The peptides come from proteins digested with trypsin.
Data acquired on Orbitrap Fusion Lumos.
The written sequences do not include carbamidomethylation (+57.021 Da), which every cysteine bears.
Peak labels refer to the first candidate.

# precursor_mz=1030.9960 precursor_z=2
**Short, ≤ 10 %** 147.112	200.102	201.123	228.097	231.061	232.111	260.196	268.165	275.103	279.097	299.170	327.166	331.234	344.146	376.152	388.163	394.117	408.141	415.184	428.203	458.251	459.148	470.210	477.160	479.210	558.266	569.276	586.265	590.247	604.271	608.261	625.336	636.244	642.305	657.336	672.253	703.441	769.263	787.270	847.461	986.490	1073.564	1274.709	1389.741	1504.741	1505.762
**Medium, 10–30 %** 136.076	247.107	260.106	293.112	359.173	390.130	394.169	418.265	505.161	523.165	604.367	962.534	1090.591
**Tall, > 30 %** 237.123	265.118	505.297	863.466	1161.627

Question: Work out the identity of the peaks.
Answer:
  147.112 y1
  260.196 y2
  331.234 y3
  418.265 y4
  505.297 y5
  604.367 y6
  703.441 y7
  863.466 y8
  962.534 y9
  1090.591 y10
  1161.627 y11
  1274.709 y12
  1389.741 y13
  265.118 b2
  672.253 b5
  787.270 b6
  1073.564 y10-NH3
  247.107 b2-H2O
  376.152 b3-H2O
  769.263 b6-H2O
  237.123 a2
  200.102 int(AQ)
  231.061 int(DD)
  232.111 int(VC-CO)
  260.106 int(VC)
  275.103 int(YE-H2O)
  279.097 int(YD)
  293.112 int(YE)
  299.170 int(AQV)
  344.146 int(DDI)
  359.173 int(VCV)
  388.163 int(QVC)
  390.130 int(EYD-H2O)
  408.141 int(EYD)
  415.184 int(DDIA)
  523.165 int(EYDD)
  136.076 imm. Y

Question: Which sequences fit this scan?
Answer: TYEYDDIAQVCVVSSAIK
Match confidence: very strong